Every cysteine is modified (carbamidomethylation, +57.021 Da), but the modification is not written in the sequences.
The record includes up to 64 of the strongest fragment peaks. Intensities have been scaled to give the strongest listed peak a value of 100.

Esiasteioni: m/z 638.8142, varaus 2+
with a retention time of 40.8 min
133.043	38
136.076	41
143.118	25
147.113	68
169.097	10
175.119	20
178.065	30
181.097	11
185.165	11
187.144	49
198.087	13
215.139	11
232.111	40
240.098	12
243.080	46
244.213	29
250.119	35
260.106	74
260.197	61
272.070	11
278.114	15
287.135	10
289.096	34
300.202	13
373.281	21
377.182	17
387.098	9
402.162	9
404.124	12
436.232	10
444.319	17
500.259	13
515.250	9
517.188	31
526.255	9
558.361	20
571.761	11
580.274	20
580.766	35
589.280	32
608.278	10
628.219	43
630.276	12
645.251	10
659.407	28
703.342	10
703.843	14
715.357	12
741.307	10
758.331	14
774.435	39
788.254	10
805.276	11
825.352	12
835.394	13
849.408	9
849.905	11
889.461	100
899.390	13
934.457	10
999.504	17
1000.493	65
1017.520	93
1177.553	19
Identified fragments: y1 +K = 147.113, y2 +L = 260.197, y3 +I = 373.281, y4 +A = 444.319, y5 +N = 558.361, y6 +T = 659.407, y7 +D = 774.435, y8 +D = 889.461, y9 +Q = 1017.520, y10 +C = 1177.553, y10^2 = 589.280, b2 +VC = 260.106, y8-H2O^2 = 436.232, y9-H2O = 999.504, y9-NH3 = 1000.493, y9-H2O^2 = 500.259, y10-H2O^2 = 580.274, y10-NH3^2 = 580.766, a2 = 232.111, int. TNA = 287.135, int. CQ = 289.096, int. DTNA = 402.162, int. CQD = 404.124, immonium C(cam) = 133.043
Interpretation: VCQDDTNAILK
Confidence: high, 99%
Modified residues: only the fixed ones | Elemental formula: C52H89N15O20S | Calculated monoisotopic mass: 1275.6129 Da | Precursor error: +0.7 ppm | Matched intensity: 56% | From protein: I/LWEQ domain protein (EHI_003930, C4M9B6) | Species: Entamoeba histolytica

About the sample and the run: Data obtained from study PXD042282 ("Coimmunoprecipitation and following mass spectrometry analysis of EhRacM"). Organism of origin: Entamoeba histolytica HM-1:IMSS. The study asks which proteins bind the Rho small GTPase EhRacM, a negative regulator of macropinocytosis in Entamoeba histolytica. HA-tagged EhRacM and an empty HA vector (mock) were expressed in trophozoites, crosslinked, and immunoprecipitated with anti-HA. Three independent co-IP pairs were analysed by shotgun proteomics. Recorded for this sample: strain: HM-1:IMSS; material: trophozoites; genotype: HA-EhRacM overexpression; treatment: DSP crosslinking; medium: BIS medium; extract: anti-HA co-immunoprecipitation eluate. Proteolysis: trypsin. Spectrometer: Orbitrap Fusion Lumos.